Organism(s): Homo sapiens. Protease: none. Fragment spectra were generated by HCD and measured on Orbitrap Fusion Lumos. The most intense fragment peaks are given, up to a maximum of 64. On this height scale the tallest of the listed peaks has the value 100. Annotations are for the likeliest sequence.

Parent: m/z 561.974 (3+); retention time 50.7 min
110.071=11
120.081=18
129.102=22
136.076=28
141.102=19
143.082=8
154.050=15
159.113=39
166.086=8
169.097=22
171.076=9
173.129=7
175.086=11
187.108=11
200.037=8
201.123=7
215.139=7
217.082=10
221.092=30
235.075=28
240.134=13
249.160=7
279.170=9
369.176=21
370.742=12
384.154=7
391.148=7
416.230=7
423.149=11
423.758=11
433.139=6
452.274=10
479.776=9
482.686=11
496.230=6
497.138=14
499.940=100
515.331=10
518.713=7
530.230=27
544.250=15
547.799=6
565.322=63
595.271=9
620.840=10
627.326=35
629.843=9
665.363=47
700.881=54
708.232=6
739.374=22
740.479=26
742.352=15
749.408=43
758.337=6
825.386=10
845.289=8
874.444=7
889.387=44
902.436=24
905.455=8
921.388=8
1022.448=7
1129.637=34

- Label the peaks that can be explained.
  515.331 y5; 740.479 y7 +PK; 370.742 y7++; 452.274 y8++ +Y; 1129.637 y10 +PE; 565.322 y10++; 629.843 y11++ +E; 665.363 y12++ +A; 700.881 y13++ +A; 749.408 y14++ +P; 499.940 y14+++; 187.108 b2 +SV; 620.840 y11-H2O++; 169.097 b2-H2O; 159.113 a2; 240.134 int. PAA; 369.176 int. PAAE; 595.271 int. PAAEPE; 136.076 Imm-Y

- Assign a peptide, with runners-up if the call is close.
  SVPAAEPEYPKGIRAV
Chance of being right: 0.99